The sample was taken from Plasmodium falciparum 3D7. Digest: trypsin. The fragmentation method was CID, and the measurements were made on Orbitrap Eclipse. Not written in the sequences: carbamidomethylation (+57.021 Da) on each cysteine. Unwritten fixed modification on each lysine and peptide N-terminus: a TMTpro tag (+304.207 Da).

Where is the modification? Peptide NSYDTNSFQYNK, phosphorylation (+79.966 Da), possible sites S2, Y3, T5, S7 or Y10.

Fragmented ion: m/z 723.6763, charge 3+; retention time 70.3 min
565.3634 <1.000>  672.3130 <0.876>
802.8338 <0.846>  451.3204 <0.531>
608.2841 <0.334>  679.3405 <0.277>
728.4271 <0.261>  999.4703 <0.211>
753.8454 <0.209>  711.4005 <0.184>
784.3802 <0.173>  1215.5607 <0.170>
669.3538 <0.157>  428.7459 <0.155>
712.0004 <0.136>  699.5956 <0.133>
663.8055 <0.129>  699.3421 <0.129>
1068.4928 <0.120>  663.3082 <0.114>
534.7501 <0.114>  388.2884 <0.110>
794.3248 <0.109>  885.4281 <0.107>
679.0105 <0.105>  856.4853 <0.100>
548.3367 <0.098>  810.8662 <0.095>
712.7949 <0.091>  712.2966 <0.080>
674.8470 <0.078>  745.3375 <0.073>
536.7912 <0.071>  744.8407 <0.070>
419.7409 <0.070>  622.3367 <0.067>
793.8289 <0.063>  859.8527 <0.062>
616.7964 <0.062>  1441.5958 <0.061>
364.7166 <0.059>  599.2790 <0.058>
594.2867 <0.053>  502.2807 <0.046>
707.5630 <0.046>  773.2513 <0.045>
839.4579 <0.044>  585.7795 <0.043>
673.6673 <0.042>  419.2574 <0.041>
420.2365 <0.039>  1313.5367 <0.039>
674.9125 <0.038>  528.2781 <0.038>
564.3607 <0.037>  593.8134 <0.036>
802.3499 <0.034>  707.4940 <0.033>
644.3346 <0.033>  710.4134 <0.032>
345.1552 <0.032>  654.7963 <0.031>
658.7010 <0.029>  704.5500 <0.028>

The position is S7, as in NSYDTNS(+79.97)FQYNK. Checked against y6²⁺ at 585.7795, b5 at 885.4281 and b6 at 999.4703: S7 fits, no fit for T5. Take y4²⁺ at 428.7459, y3 at 728.4271 and y4 at 856.4853: this evidence fits S7 and not Y10. When tested against b3 at 669.3538, b4 at 784.3802 and b6 at 999.4703, the placement at S7 holds and the placement at Y3 does not.

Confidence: near certain
Identified fragments: y2 (565.3634), y1 (451.3204), y3 (728.4271), b6 (999.4703), y3-NH3 (711.4005), b4 (784.3802), b8-H3PO4 (1215.5607), b3 (669.3538), y4²⁺ (428.7459), b7-H3PO4 (1068.4928), b5 (885.4281), y4 (856.4853), y2-NH3 (548.3367), y6-H3PO4²⁺ (536.7912), b9 (1441.5958), y3²⁺ (364.7166), y5²⁺ (502.2807), y4-NH3 (839.4579), y6²⁺ (585.7795), b1 (419.2574), y4-NH3²⁺ (420.2365), b8 (1313.5367), y7-H3PO4²⁺ (593.8134), y8-H3PO4²⁺ (644.3346), y3-H2O (710.4134)